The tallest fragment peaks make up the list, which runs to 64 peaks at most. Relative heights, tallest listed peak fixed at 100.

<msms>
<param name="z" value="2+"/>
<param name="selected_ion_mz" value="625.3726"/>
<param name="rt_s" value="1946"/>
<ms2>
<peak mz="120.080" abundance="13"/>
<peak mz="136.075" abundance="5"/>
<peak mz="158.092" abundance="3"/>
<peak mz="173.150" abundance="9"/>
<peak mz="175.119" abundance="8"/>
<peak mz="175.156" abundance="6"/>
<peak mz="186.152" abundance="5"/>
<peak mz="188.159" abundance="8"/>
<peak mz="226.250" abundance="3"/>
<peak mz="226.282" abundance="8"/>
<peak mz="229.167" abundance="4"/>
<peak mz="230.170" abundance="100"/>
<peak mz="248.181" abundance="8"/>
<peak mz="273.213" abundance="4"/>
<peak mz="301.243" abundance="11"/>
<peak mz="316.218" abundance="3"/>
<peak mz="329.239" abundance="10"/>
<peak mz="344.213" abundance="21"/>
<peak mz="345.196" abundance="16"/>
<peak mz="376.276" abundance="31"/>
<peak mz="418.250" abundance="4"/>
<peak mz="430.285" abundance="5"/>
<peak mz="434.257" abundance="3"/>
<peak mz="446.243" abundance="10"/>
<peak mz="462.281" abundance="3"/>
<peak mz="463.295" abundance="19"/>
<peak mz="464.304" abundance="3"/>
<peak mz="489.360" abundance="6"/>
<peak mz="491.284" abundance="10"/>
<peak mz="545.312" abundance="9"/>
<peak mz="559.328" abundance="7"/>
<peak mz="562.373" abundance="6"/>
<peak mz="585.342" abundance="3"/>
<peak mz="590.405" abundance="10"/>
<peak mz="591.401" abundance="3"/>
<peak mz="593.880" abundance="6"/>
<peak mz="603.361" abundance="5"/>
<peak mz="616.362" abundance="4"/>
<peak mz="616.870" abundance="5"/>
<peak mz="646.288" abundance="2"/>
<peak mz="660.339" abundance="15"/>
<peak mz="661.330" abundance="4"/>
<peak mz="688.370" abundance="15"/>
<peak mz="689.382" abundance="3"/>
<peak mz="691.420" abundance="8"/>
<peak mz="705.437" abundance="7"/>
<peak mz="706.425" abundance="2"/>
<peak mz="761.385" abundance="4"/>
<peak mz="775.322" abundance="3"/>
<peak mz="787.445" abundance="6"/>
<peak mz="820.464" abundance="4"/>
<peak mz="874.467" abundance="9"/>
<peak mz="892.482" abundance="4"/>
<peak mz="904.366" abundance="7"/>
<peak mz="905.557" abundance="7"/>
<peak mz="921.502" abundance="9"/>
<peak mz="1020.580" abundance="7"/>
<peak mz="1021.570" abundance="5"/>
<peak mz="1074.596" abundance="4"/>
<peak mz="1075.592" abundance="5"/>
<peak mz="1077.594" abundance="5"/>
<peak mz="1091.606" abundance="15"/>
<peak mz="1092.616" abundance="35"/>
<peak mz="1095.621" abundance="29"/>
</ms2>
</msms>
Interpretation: [+229.1629]-VTDDTLK[+229.1629]
Confidence in the match: 0.98
Mods: a TMT 6/10/11-plex tag on the N-terminus and a TMT 6/10/11-plex tag on K7; Calculated mass: 1248.7331 Da; Error: -2.0 ppm; Explained intensity: 42%; Measured neutral mass: 1248.731 Da; Order taken from the database: none
Peak identities: 230.170 (intact tag), 301.243 (a1), 329.239 (b1), 344.213 (y4-18^2), 376.276 (y1), 430.285 (b2), 489.360 (y2), 545.312 (b3), 590.405 (y3), 616.362 (precursor-18^2), 616.870 (precursor-18^2 M+1), 660.339 (b4), 705.437 (y4), 761.385 (b5), 820.464 (y5), 874.467 (b6), 921.502 (y6)

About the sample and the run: organism=Homo sapiens. Recorded for this sample: strain: SaOS-2; material: osteosarcoma cells; tmt mix: MST4 overexpression and empty vector control, three replicates each. The proteins had been digested by trypsin. Instrument and fragmentation method: Orbitrap Fusion, HCD.